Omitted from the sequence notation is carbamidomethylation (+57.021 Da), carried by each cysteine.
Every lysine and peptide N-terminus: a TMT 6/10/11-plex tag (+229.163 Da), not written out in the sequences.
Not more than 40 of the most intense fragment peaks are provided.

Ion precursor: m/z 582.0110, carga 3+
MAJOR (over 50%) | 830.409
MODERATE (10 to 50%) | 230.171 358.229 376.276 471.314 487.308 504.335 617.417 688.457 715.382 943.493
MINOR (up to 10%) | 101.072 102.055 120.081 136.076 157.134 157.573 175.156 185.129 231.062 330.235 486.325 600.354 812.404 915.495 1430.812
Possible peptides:
- QLEDDLLALQK [confident]
Modified residues: only the fixed ones; Formula: C72[13C]8H136N16[15N]2O24; Calculated mass: 1743.0184 Da; Mass error: -4.1 ppm; Intensity explained: 96%; Cleavages seen: 10 of 10; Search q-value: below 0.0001
Fragment ions: 830.409 b5 | 376.276 y1 | 504.335 y2 | 230.171 whole tag | 943.493 b6 | 617.417 y3 | 688.457 y4 | 471.314 b2 | 358.229 b1 | 715.382 b4 | 487.308 y2-NH3 | 600.354 b3 | 812.404 b5-H2O | 157.134 internal LA-CO | 915.495 a6 | 102.055 imm E | 101.072 imm Q | 231.062 internal DD | 330.235 a1 | 486.325 y2-H2O | 185.129 internal LA

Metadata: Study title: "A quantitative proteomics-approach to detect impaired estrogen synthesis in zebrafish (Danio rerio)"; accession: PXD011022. The origin of the sample is Danio rerio. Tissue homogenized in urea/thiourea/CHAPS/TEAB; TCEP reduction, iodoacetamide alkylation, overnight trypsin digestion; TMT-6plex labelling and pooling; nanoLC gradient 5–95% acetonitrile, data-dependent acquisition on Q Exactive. The sample: material: testis; time: 21 days exposure. The digesting enzyme was trypsin. Run on Q Exactive.